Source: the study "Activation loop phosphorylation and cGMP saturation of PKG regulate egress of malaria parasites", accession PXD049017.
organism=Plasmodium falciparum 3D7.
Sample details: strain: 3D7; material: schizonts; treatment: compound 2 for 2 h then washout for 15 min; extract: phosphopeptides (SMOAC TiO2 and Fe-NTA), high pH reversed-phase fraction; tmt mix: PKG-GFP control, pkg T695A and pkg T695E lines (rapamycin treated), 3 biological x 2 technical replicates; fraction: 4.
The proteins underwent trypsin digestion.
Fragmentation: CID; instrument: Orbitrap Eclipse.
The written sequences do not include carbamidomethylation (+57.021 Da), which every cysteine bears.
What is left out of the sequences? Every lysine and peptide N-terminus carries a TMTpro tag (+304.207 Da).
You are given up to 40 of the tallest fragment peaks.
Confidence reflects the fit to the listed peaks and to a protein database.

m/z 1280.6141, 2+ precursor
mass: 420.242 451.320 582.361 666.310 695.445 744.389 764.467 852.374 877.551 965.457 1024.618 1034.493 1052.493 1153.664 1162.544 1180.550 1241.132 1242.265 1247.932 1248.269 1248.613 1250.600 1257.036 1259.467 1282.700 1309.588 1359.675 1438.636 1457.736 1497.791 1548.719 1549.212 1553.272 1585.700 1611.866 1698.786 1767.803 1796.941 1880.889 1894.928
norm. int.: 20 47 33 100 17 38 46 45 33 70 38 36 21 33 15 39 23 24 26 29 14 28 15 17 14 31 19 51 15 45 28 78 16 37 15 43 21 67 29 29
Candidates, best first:
1. DMDGEISQEEFLS(+79.97)IMK	very strong
Monoisotopic mass: 2559.2135 Da; Intensity explained: 69%; Cleavages seen: 13 of 15; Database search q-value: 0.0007; Stretches of unproven order: M2-D3, G4-E5
Assignments: 420.242 [b1], 451.320 [y1], 582.361 [y2], 666.310 [b3], 695.445 [y3], 764.467 [y4-H3PO4], 852.374 [b5], 877.551 [y5-H3PO4], 965.457 [b6], 1024.618 [y6-H3PO4], 1052.493 [b7], 1153.664 [y7-H3PO4], 1162.544 [b8-H2O], 1180.550 [b8], 1282.700 [y8-H3PO4], 1309.588 [b9], 1438.636 [b10], 1497.791 [y10-H3PO4], 1585.700 [b11], 1698.786 [b12], 1767.803 [b13-H3PO4], 1796.941 [y13-H3PO4], 1880.889 [b14-H3PO4], 1894.928 [y13]